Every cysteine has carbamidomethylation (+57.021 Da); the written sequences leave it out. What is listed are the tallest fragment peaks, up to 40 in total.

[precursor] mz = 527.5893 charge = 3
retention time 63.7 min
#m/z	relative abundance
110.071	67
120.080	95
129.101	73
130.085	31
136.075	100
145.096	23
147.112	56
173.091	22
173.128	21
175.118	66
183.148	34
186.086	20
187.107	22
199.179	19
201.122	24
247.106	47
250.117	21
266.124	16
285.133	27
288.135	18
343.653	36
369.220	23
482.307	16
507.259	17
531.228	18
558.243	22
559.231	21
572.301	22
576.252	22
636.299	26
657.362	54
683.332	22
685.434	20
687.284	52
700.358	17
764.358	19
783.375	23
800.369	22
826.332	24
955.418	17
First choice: QYFHQLQEM[Oxidation]NVK (high, 90%)
Molecular formula: C70H105N19O21S
Precursor error: +0.5 ppm
Explained intensity: 57%
Bond coverage: 5 of 11
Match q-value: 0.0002
From protein: Leucine-rich PPR motif-containing protein, mitochondrial (Lrpprc, Q6PB66)
Residues: 605-616
Protein's organism: Mus musculus
Measured neutral mass: 1579.746 Da
Residues whose order the peaks leave open: Q1-H4, Q5-L6, M9-V11
Matched peaks: 110.071 imm. H | 120.080 imm. F | 129.101 y1-H2O | 130.085 y1-NH3 | 136.075 imm. Y | 147.112 y1 | 266.124 int HQ | 285.133 int FH | 343.653 b5-H2O++ | 507.259 y4 | 558.243 b4-H2O | 559.231 b4-NH3 | 572.301 y5-CH4SO | 576.252 b4 | 636.299 y5 | 687.284 b5-NH3 | 700.358 y6-CH4SO | 764.358 y6 | 800.369 b6-NH3

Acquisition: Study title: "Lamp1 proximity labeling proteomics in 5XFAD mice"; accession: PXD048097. The sample was obtained from Mus musculus. Proteolytic enzyme: trypsin. MS/MS on Q Exactive, fragmentation by HCD.